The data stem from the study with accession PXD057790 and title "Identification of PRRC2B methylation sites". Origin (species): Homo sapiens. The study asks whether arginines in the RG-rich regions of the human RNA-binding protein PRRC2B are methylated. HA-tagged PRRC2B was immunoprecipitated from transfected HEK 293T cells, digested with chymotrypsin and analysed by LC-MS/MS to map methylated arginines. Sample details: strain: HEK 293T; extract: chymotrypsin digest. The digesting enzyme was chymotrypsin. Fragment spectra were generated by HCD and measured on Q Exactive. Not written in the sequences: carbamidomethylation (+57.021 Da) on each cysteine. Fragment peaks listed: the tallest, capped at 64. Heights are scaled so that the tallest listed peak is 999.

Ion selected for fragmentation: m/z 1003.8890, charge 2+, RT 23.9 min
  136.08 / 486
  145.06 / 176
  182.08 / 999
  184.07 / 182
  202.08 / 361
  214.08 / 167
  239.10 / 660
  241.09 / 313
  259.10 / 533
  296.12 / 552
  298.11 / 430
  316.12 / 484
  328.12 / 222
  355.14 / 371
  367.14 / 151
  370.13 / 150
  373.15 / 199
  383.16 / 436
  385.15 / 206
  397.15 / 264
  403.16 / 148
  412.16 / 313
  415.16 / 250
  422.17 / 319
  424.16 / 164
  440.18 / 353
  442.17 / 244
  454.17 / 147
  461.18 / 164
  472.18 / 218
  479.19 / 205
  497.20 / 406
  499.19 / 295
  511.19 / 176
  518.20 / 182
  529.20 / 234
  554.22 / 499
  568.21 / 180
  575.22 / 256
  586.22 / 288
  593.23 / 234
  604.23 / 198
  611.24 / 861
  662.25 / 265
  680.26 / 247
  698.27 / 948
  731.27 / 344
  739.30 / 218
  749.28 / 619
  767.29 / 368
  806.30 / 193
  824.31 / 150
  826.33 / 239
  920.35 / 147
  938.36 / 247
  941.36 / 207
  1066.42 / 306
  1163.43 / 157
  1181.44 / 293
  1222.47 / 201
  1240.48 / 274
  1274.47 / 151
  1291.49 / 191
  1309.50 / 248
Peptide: SSGGGSGGGYGNQDQSGGGGSGGY - secure, 99%
PTMs: none
Chemical formula: C77H111N27O37
Calculated mass: 2005.7634 Da
Mass error: +0.0 ppm
Protein: RNA-binding protein FUS (FUS, P35637)
Protein's organism: Homo sapiens
Precursor neutral mass: 2005.763 Da
Termini: one end was not made by the enzyme
Marked peaks:
  136.08 / 486 imm Y
  145.06 / 176 SG internal
  182.08 / 999 y1
  184.07 / 182 SGG-H2O internal
  202.08 / 361 SGG internal
  214.08 / 167 b3-H2O
  239.10 / 660 y2
  241.09 / 313 ?
  259.10 / 533 SGGG internal
  296.12 / 552 y3
  298.11 / 430 ?
  316.12 / 484 ?
  328.12 / 222 b5-H2O
  355.14 / 371 ?
  367.14 / 151 ?
  370.13 / 150 ?
  373.15 / 199 ?
  383.16 / 436 y4
  385.15 / 206 ?
  397.15 / 264 ?
  403.16 / 148 ?
  412.16 / 313 ?
  415.16 / 250 b6-H2O
  422.17 / 319 y5-H2O
  424.16 / 164 ?
  440.18 / 353 y5
  442.17 / 244 ?
  454.17 / 147 ?
  461.18 / 164 ?
  472.18 / 218 b7-H2O
  479.19 / 205 y6-H2O
  497.20 / 406 y6
  499.19 / 295 ?
  511.19 / 176 ?
  518.20 / 182 ?
  529.20 / 234 b8-H2O
  554.22 / 499 y7
  568.21 / 180 ?
  575.22 / 256 ?
  586.22 / 288 b9-H2O
  593.23 / 234 y8-H2O
  604.23 / 198 b9
  611.24 / 861 y8
  662.25 / 265 ?
  680.26 / 247 y9-H2O
  698.27 / 948 y9
  731.27 / 344 ?
  739.30 / 218 ?
  749.28 / 619 b10-H2O
  767.29 / 368 ?
  806.30 / 193 b11-H2O
  824.31 / 150 b11
  826.33 / 239 y10
  920.35 / 147 b12-H2O
  938.36 / 247 b12
  941.36 / 207 y11
  1066.42 / 306 b13
  1163.43 / 157 b14-H2O
  1181.44 / 293 b14
  1222.47 / 201 y14-H2O
  1240.48 / 274 y14
  1274.47 / 151 ?
  1291.49 / 191 b15-H2O
  1309.50 / 248 b15